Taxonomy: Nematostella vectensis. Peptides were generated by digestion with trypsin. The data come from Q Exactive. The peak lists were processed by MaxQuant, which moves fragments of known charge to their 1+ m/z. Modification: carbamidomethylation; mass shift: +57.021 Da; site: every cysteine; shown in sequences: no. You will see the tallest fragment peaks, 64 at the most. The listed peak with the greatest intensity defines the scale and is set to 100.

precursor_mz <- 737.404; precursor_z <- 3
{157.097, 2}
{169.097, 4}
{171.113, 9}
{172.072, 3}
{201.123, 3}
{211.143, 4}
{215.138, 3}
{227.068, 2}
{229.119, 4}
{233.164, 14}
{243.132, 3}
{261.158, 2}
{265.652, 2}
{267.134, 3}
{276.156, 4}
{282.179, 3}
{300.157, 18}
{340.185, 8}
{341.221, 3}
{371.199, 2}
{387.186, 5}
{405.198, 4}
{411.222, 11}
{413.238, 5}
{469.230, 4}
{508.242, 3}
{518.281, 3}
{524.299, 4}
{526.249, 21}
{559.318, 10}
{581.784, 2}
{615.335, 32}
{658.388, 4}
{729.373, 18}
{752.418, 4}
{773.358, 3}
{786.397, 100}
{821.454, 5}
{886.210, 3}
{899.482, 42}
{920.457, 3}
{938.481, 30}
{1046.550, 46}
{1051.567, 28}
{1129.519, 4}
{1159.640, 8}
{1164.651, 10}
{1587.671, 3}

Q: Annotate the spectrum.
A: internal PA 169.097 | b2 171.113 | internal GN 172.072 | internal DL-CO 201.123 | internal LP 211.143 | internal EL-CO 215.138 | internal DL 229.119 | internal LF-CO 233.164 | internal EL 243.132 | internal LF 261.158 | y2 276.156 | internal LPA 282.179 | b3 300.157 | internal ELP 340.185 | y3-H2O 387.186 | y3 405.198 | internal ELPA 411.222 | b4 413.238 | internal PLEE 469.230 | y4 518.281 | internal PALED 526.249 | y5 615.335 | y6 729.373 | y7 786.397 | y8 899.482 | b9 938.481 | y9 1046.550 | b10 1051.567 | y10 1159.640 | b11 1164.651

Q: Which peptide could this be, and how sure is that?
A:
1. LGELPALEDLLFIGNPLEEK | 99%